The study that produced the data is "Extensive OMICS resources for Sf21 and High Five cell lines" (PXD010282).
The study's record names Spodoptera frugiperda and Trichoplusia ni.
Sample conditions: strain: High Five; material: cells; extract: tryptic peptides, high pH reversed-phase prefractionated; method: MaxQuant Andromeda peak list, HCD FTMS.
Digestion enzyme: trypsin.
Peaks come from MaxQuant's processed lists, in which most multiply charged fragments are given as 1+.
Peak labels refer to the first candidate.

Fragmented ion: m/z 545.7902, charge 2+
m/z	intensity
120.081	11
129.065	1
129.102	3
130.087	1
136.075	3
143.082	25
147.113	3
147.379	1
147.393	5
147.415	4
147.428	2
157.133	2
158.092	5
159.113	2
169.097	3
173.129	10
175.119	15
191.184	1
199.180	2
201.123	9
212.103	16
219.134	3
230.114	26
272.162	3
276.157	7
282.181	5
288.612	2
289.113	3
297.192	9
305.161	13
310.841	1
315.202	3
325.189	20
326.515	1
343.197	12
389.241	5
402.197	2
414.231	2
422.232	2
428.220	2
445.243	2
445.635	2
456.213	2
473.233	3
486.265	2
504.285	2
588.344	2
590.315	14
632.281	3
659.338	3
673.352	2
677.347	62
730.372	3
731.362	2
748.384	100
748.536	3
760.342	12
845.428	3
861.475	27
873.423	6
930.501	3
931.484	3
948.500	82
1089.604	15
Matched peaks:
y1+ 147.113
y2+ 276.157
y3+ 389.241
y5+ 590.315
y6+ 677.347
y7+ 748.384
y8+ 861.475
y9+ 948.500
b1+ 143.082
b2+ 230.114
b3+ 343.197
b4+ 414.231
y1-H2O+ 129.102
y1-NH3+ 130.087
y6-H2O+ 659.338
y7-H2O+ 730.372
y7-NH3+ 731.362
y8-H2O++ 422.232
b2-H2O+ 212.103
b3-H2O+ 325.189
a3+ 315.202
SL-CO internal 173.129
SL internal 201.123
SLA internal 272.162
SSN internal 289.113
SSNL internal 402.197
Candidate sequences:
1. [Carbamyl]-VSLASSNLEK, 80%
Precursor neutral mass: 1089.566 Da